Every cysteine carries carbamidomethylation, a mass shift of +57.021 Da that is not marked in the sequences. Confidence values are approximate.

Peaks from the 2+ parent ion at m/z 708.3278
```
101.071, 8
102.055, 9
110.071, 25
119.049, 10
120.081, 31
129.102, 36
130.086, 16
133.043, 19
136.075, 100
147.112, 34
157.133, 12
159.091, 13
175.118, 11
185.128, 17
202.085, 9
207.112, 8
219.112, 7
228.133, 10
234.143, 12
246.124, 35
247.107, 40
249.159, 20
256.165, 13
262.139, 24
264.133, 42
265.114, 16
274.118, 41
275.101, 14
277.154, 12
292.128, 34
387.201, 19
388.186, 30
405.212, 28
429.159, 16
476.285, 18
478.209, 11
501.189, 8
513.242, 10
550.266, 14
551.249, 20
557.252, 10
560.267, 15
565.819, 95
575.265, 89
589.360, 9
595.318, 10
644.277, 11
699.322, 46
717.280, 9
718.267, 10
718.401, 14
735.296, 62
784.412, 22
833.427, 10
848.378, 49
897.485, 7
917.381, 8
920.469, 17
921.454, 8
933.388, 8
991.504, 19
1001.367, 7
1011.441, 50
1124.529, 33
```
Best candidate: QYLYLCPSEDK [99%]
Elemental formula: C63H94N14O21S; Monoisotopic mass: 1414.6439 Da; Error: -2.0 ppm; Intensity explained: 62%; Bond coverage: 8 of 10; From protein: SR-related and CTD-associated factor 4 (SCAF4, O95104); Taxon: Homo sapiens
Assigned peaks:
101.07: a1
102.06: immonium E
129.10: y1-H2O
130.09: y1-NH3
133.04: immonium C(cam)
136.08: immonium Y
147.11: y1
249.16: int(YL-CO)
262.14: y2
264.13: a2
274.12: b2-H2O
275.10: b2-NH3
277.15: int(YL)
292.13: b2
387.20: b3-H2O
388.19: b3-NH3
405.21: b3
429.16: int(PSED)
478.21: y4
550.27: b4-H2O
551.25: b4-NH3
557.25: y5-H2O
575.27: y5
699.32: parent-H2O++
717.28: y6-H2O
718.27: y6-NH3
735.30: y6
848.38: y7
1011.44: y8
1124.53: y9

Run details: In terms of species, the sample is from Homo sapiens. Conditions of this sample: strain: K562; treatment: none (nuclear proteome); extract: nuclear extract, FASP digest; method: label-free, SAX fractionation; fraction: SAX pH 6. Which fragmentation method? HCD.